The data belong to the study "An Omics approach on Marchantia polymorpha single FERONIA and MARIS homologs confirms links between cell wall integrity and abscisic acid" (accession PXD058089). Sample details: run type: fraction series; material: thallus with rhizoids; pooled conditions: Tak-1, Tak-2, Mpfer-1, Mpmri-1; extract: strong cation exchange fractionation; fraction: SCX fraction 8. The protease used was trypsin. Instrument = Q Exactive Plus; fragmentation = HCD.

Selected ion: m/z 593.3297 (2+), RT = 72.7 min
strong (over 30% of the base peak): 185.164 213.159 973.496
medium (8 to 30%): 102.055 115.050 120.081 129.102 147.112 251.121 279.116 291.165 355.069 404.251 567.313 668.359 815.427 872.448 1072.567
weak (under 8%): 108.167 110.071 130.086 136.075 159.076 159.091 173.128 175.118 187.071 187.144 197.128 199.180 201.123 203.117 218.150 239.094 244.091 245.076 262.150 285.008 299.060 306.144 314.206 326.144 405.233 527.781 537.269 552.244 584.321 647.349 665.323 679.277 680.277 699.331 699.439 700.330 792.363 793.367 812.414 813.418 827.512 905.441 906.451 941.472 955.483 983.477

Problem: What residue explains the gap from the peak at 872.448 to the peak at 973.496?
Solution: The separation is 101.048, consistent with threonine (T) at residue mass 101.048.

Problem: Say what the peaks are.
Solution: 147.112 y1+, 291.165 y3+, 404.251 y4+, 567.313 y5+, 668.359 y6+, 815.427 y7+, 872.448 y8+, 973.496 y9+, 1072.567 y10+, 213.159 b2+, 314.206 b3+, 129.102 y1-H2O+, 130.086 y1-NH3+, 955.483 y9-H2O+, 527.781 y10-H2O++, 185.164 a2+, 584.321 precursor-H2O++, 159.076 int TG, 173.128 int VT-CO, 201.123 int VT, 306.144 int TGF, 120.081 imm. F, 136.075 imm. Y

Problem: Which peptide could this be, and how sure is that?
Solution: IVTGFTYLGSK
Confidence: confident, 99%
Could also be: n/a

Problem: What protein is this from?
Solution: ATP phosphoribosyltransferase (Mp_4g08610, A0AAF6B7T6), residues 209 to 219.